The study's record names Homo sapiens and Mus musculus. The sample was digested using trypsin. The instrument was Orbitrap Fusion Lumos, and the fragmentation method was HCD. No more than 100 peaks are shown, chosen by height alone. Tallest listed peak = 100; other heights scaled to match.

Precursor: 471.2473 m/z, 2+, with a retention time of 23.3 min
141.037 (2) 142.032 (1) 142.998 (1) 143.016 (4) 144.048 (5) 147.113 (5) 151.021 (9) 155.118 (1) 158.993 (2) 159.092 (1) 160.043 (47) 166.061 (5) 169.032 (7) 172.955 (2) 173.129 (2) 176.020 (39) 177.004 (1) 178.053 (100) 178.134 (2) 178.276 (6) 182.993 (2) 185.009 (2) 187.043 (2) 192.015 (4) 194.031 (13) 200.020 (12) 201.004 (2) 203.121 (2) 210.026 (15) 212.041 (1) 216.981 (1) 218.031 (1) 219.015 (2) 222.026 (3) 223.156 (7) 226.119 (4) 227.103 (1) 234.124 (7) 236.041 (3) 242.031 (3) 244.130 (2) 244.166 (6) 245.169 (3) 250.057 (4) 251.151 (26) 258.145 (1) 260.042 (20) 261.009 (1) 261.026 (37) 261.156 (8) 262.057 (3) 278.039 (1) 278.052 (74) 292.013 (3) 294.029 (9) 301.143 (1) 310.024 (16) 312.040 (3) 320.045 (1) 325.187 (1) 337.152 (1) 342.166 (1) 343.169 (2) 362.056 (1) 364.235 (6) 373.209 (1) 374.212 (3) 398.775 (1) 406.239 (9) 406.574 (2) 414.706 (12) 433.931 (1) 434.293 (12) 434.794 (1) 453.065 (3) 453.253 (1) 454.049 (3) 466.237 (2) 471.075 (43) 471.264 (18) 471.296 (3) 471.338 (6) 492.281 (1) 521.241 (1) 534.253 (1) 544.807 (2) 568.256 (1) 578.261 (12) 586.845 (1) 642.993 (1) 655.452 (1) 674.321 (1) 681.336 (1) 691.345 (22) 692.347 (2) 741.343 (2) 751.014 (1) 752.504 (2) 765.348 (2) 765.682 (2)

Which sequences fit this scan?
LHIGMENK, 0.99

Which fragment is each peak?
147.113 -> y1; 261.156 -> y2; 521.241 -> y4; 578.261 -> y5; 691.345 -> y6; 414.706 -> y7++; 251.151 -> b2; 364.235 -> b3; 681.336 -> b6; 244.130 -> y2-NH3; 674.321 -> y6-NH3; 223.156 -> a2; 692.347 -> y6 13C